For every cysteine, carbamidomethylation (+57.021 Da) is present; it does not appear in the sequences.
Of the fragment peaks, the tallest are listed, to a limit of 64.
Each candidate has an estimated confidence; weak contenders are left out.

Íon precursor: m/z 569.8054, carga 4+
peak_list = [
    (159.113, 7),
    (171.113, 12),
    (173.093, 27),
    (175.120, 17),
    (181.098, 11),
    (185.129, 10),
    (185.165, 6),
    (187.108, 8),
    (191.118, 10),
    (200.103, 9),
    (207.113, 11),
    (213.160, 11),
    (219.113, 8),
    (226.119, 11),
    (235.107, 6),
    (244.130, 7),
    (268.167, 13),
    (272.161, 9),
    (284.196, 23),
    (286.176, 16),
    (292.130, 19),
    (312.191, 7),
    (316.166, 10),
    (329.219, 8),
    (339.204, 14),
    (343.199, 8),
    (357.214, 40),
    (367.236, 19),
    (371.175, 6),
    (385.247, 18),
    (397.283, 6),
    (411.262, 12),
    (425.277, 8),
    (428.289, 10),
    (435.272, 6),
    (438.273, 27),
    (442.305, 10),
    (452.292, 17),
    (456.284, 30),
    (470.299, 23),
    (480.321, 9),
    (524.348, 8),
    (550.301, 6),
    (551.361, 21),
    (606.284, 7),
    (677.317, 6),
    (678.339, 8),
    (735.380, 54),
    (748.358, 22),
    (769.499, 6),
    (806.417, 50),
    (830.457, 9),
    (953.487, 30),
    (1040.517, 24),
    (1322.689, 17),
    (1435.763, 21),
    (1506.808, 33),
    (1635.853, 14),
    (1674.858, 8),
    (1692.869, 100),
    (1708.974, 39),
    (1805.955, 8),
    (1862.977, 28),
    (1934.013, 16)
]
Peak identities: 175.120 = y1 +R; 1322.689 = y11; 1435.763 = y12 +L; 1506.808 = y13 +A; 1635.853 = y14 +E; 1692.869 = y15 +G; 1805.955 = y16 +L; 1862.977 = y17 +G; 1934.013 = y18 +A; 173.093 = b2 +TA; 272.161 = b3 +V; 343.199 = b4 +A; 953.487 = b19++; 1674.858 = y15-H2O; 200.103 = int(AAG)
Peptide call: TAVAAGLGEALSEDRDVLHPVR
Match probability: 99%
Modified residues: none
Molecular formula: C97H162N30O33
Calculated monoisotopic mass: 2275.1921 Da
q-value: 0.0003
Protein: Sporulation initiation inhibitor protein Soj (soj3, A0ABY3ZH85)
Protein positions: 128-149
Precursor neutral mass: 2275.192 Da
Residues the ladder does not order: T1-A2, S12-H19, P20-V21

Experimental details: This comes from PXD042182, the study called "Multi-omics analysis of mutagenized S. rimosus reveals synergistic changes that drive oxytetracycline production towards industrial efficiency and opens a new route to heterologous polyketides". The sample is from Streptomyces rimosus subsp. rimosus. Glass-bead lysis in ammonium bicarbonate, trifluoroethanol, DTT/iodoacetamide, trypsin digestion, SepPak cleanup; nanoLC C18 67 min gradient on Q Exactive Plus, data-dependent top 10 HCD; MaxQuant label-free quantification. Enzyme: trypsin. Multiply charged fragments may be listed at their singly charged m/z, since the data were charge-deconvoluted.